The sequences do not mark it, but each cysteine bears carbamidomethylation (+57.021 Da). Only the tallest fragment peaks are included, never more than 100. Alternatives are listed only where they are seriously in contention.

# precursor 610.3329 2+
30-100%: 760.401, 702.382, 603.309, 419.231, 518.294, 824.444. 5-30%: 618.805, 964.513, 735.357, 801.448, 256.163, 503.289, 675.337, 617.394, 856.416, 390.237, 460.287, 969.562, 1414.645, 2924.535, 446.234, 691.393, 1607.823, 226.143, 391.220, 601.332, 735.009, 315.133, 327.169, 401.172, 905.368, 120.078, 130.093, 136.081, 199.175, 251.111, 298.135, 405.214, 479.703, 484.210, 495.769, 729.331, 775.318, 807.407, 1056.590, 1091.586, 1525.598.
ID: AALYVVAIEDR - 90%
Formula: C55H90N14O17; Monoisotopic mass: 1218.6608 Da; Precursor error: -7.9 ppm; Intensity explained: 31%; Backbone bonds with an ion: 4 of 10
Explained peaks:
b3: 256.163
y3-H2O: 401.172
b4: 419.231
b5: 518.294
prec-H2O^2: 601.332
y5: 603.309
y6: 702.382
y7: 801.448
y8: 964.513

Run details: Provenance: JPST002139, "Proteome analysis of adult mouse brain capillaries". Derived from Mus musculus. Brain capillary fractions isolated from single mouse brains and whole brain lysates; trypsin digestion with phase transfer surfactant; nanoLC on TripleTOF, information-dependent acquisition (IDA) and DIA/SWATH for quantification. Experimental condition: time: adult. Digestion enzyme: trypsin. Instrument of acquisition: TripleTOF 5600.